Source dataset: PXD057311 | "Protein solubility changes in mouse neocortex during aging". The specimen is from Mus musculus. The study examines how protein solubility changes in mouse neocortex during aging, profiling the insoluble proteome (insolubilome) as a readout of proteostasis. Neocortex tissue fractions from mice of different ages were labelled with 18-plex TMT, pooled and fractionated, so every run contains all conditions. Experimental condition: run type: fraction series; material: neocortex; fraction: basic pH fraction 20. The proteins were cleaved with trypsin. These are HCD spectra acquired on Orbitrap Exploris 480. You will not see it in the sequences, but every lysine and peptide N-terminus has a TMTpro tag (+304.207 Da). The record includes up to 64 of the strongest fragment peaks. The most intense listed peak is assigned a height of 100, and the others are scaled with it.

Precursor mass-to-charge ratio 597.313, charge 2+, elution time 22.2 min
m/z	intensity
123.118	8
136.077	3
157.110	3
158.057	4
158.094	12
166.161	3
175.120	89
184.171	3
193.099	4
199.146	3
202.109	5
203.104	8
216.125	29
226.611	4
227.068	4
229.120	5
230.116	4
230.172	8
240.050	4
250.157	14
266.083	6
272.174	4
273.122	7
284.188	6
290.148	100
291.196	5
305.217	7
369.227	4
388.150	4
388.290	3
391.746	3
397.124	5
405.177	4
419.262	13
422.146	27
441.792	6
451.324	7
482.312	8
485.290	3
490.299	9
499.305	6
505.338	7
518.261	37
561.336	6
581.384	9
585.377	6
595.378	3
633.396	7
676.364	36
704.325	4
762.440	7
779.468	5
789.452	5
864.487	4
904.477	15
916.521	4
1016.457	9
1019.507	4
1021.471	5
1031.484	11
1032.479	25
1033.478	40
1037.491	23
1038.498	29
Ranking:
1) NAADLDDR	very strong
PTMs: only the fixed ones; Molecular formula: C42[13C]7H81N13[15N]2O19; Explained intensity: 48%; Bond coverage: 7 of 7; Protein: Calmin (Clmn, Q8C5W0); Residues: 951-958; Organism: Mus musculus; Neutral mass: 1192.611 Da; Residues whose order the peaks leave open: none
Fragment ions: 157.110 (y1-18) | 158.094 (y1-17) | 175.120 (y1) | 229.120 (int. DL) | 273.122 (y2-17) | 290.148 (y2) | 305.217 (intact tag) | 388.150 (y3-17) | 405.177 (y3) | 419.262 (b1) | 490.299 (b2) | 518.261 (y4) | 561.336 (b3) | 676.364 (b4) | 704.325 (y6) | 789.452 (b5) | 904.477 (b6) | 1019.507 (b7)